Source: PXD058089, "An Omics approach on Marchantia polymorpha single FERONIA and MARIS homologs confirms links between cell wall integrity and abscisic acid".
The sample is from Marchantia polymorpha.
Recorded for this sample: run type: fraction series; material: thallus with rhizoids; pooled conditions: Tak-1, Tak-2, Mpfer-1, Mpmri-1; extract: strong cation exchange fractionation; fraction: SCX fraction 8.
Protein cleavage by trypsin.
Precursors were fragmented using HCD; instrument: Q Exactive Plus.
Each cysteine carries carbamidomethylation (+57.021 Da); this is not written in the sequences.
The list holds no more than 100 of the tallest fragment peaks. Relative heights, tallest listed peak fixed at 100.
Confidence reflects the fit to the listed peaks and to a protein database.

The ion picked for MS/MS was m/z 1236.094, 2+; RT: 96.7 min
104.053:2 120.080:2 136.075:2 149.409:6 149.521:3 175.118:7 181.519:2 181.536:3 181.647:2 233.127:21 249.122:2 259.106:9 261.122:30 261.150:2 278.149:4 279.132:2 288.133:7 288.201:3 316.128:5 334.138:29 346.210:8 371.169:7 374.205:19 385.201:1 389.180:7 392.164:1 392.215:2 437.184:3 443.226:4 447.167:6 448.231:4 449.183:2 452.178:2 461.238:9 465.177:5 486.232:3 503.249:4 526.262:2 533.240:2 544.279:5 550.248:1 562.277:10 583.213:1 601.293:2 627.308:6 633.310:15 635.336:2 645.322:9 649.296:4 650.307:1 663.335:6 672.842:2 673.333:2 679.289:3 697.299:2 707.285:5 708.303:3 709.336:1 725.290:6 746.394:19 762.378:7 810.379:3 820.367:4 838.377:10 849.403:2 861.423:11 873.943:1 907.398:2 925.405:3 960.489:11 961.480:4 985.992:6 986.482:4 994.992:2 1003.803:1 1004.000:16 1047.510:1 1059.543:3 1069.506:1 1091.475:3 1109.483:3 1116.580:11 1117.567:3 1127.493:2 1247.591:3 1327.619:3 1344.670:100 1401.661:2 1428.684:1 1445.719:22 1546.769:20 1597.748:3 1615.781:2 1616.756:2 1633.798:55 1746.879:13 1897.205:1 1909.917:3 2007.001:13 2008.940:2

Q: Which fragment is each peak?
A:
y(1) +R	175.118
y(2) +I	288.201
y(3) +C	448.231
y(4) +N	562.277
y(5) +A	633.310
y(6) +I	746.394
y(7) +D	861.423
y(8) +V	960.489
y(9) +V	1059.543
y(10) +G	1116.580
y(12) +PM	1344.670
y(12)^2	672.842
y(13) +T	1445.719
y(14) +T	1546.769
y(15) +S	1633.798
y(16) +I	1746.879
y(16)^2	873.943
y(18) +PY	2007.001
y(18)^2	1004.000
b(3) +EFG	334.138
b(4) +M	465.177
b(6) +PY	725.290
b(7) +I	838.377
b(8) +S	925.405
b(10) +TT	1127.493
b(18)	1909.917
y(13)-17	1428.684
y(15)-18	1615.781
y(15)-17	1616.756
y(18)-18^2	994.992
b(2)-18	259.106
b(3)-18	316.128
b(4)-18	447.167
b(6)-18	707.285
b(7)-18	820.367
b(8)-18	907.398
b(10)-18	1109.483
a(2)	249.122
a(4)	437.184
a(6)	697.299
a(7)	810.379
int(PY-28)	233.127
int(PY)	261.122
int(PYI)	374.205
int(MPY)	392.164
int(GMPY)	449.183
int(PYIS)	461.238
int(PYISTT)	663.335
immonium M	104.053
immonium F	120.080
immonium Y	136.075

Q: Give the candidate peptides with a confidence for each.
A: EFGMPYISTTPMGVVDIANCIR, 0.99